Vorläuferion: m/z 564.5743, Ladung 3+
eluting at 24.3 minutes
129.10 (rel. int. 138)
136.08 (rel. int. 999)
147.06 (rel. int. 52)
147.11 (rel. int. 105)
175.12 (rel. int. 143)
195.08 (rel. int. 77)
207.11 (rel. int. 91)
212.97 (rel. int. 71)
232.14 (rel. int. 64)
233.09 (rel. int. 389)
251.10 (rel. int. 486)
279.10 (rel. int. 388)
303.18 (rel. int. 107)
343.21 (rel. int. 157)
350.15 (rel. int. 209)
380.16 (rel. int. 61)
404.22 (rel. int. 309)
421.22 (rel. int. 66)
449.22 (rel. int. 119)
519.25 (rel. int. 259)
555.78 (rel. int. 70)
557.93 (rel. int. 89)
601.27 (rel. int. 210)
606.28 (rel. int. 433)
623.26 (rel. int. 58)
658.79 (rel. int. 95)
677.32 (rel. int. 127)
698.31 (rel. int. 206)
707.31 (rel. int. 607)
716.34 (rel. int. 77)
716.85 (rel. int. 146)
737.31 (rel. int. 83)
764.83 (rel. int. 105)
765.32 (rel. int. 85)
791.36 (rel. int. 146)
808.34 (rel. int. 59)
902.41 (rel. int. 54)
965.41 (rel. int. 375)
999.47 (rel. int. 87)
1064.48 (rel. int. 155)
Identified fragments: 136.08 Y immonium, 175.12 y(1), 232.14 y(2), 251.10 a(2), 279.10 b(2), 303.18 y(3), 350.15 internal-PDH, 404.22 y(4), 449.22 internal-PDHV, 519.25 y(5), 601.27 y(11)(2+), 606.28 y(6), 623.26 internal-PDHVC[Propionamide], 658.79 y(12)(2+), 677.32 y(7), 698.31 y(13)-H2O(2+), 707.31 y(13)(2+), 737.31 internal-PDHVC[Propionamide]N, 764.83 y(14)(2+), 791.36 y(8), 965.41 y(9), 1064.48 y(10)
Interpretation: YDPDHVC[Propionamide]NASDTAGR, 99%
PTMs: propionamide on C7 | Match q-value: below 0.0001 | Protein's organism: Bos taurus | Precursor neutral mass: 1690.701 Da | Residues whose order the peaks leave open: none

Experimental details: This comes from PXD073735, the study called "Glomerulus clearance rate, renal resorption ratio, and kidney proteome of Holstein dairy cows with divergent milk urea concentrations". The sample was prepared from Bos taurus. Conditions of this sample: strain: German Holstein; material: kidney cortex and medulla; medium: total mixed ration, 15% crude protein. The digestion used trypsin. Mass spectrometer used: Q Exactive HF.